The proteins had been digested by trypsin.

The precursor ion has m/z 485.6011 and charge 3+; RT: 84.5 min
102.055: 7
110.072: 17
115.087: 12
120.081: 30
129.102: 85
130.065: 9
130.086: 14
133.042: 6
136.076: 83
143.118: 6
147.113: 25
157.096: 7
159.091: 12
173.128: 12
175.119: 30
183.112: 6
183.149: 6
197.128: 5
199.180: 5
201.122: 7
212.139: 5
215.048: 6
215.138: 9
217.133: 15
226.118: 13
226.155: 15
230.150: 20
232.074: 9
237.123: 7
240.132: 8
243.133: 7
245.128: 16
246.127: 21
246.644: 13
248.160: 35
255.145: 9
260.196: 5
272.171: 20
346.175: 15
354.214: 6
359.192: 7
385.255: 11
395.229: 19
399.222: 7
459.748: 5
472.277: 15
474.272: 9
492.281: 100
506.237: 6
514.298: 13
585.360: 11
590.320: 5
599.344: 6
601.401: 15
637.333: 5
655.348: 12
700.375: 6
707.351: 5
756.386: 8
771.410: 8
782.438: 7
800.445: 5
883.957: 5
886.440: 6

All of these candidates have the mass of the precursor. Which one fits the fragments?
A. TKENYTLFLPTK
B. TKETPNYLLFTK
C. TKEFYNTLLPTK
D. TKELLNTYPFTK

Best fit: D
In terms of matched b and y ions, the counts are 5 for A, 5 for B, 4 for C and 12 for D.

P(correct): 99%
What each peak is:
102.055 → imm E
120.081 → imm F
129.102 → y1-H2O+
130.086 → y1-NH3+
136.076 → imm Y
147.113 → y1+
212.139 → b2-H2O+
215.138 → internal EL-CO
217.133 → internal PF-CO
230.150 → b2+
243.133 → internal EL
245.128 → internal PF
246.644 → y4++
248.160 → y2+
346.175 → internal PFT
359.192 → b3+
395.229 → y3+
472.277 → b4+
474.272 → y4-H2O+
492.281 → y4+
585.360 → b5+
637.333 → y5-H2O+
655.348 → y5+
756.386 → y6+
782.438 → b7-H2O+
800.445 → b7+